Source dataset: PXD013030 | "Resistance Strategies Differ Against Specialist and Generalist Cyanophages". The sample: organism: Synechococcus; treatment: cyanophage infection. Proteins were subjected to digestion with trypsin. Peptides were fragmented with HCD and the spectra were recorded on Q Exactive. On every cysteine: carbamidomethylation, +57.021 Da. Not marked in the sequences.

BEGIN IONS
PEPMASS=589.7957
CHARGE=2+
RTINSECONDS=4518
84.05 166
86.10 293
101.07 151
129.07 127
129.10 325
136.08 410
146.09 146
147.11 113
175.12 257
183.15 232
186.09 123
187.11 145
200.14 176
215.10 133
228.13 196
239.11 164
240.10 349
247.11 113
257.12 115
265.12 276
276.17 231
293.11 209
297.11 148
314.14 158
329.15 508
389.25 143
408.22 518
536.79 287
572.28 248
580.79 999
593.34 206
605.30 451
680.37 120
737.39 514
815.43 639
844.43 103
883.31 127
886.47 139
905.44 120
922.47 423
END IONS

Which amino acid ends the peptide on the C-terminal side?
R = arginine.

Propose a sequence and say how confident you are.
QQGQGSGFITR
Estimated confidence: 0.90
Close rivals: none

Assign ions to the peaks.
175.12 -> y1, 276.17 -> y2, 389.25 -> y3, 593.34 -> y5, 680.37 -> y6, 737.39 -> y7, 922.47 -> y9, 257.12 -> b2, 314.14 -> b3, 905.44 -> y9-NH3, 239.11 -> b2-H2O, 240.10 -> b2-NH3, 101.07 -> a1, 580.79 -> prec-H2O++, 186.09 -> internal-QG, 84.05 -> imm Q-NH3, 86.10 -> imm L/I